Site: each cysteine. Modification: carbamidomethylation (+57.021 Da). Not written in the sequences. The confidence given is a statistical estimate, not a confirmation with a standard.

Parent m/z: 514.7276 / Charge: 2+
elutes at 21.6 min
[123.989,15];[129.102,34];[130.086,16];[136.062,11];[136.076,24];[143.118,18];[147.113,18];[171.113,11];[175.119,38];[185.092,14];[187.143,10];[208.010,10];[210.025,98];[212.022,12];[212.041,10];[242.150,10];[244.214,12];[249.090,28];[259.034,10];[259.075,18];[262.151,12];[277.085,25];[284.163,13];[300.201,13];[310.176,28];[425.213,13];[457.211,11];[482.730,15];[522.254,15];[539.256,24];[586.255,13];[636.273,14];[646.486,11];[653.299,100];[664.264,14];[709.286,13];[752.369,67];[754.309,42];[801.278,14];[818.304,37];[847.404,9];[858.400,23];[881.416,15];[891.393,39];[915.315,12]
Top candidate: M[+15.9949]EVNNYSR
Estimated confidence: high
Modifications: oxidation on M1
Elemental formula: C41H65N13O16S
Monoisotopic mass: 1027.4393 Da
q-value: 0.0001
Protein match: Protein kinase domain containing protein (EHI_118810, C4LYM9)
Protein's organism: Entamoeba histolytica
Neutral mass: 1027.441 Da
Stretches of unproven order: none
Fragment annotation: 136.076: imm Y | 175.119: y1 | 249.090: a2 | 259.075: b2-H2O | 262.151: y2 | 277.085: b2 | 425.213: y3 | 482.730: precursor-CH4SO^2+ | 539.256: y4 | 636.273: y5-NH3 | 653.299: y5 | 752.369: y6 | 881.416: y7

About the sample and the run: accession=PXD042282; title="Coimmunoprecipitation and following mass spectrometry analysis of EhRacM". Biological source: Entamoeba histolytica HM-1:IMSS. The sample: strain: HM-1:IMSS; material: trophozoites; genotype: HA-EhRacM overexpression; treatment: DSP crosslinking; medium: BIS medium; extract: anti-HA co-immunoprecipitation eluate. The enzyme used for digestion was trypsin. Data acquired on Orbitrap Fusion Lumos.